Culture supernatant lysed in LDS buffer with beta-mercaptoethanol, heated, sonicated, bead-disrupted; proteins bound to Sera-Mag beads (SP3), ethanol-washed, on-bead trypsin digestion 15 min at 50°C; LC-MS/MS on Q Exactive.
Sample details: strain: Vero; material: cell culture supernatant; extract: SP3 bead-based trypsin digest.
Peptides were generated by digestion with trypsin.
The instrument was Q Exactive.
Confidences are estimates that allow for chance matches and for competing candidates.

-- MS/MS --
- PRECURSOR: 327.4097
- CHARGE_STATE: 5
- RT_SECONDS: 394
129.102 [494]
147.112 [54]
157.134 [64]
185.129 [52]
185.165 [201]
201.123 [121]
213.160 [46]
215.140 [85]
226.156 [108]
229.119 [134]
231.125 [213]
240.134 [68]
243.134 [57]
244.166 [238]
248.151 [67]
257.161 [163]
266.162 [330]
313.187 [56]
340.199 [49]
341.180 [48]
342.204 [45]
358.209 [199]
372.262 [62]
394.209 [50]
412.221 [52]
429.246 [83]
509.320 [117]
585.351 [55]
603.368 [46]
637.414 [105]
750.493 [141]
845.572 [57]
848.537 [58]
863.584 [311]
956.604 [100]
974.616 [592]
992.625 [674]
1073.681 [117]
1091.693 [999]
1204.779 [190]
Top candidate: KQTALVELLKHKPK
P(correct): 99%
Competing matches: n/a
Chemical formula: C75H133N21O19
Theoretical neutral mass: 1632.0087 Da
Error: +2.1 ppm
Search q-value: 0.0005
Protein: Albumin (ALB, P02769)
Location: 548-561
Order not fixed by the main ion series: K1-Q2
Fragment ions: 147.112 is y1 +K, 244.166 is y2 +P, 372.262 is y3 +K, 509.320 is y4 +H, 637.414 is y5 +K, 750.493 is y6 +L, 863.584 is y7 +L, 992.625 is y8 +E, 1091.693 is y9 +V, 1204.779 is y10 +L, 257.161 is b2 +KQ, 358.209 is b3 +T, 429.246 is b4 +A, 129.102 is y1-18, 226.156 is y2-18, 974.616 is y8-18, 1073.681 is y9-18, 240.134 is b2-17, 340.199 is b3-18, 341.180 is b3-17, 412.221 is b4-17, 157.134 is int(AL-28), 185.129 is int(AL), 185.165 is int(LV-28), 201.123 is int(VE-28), 213.160 is int(LV), 215.140 is int(EL-28), 229.119 is int(VE), 243.134 is int(EL), 266.162 is int(KH), 342.204 is int(LVE)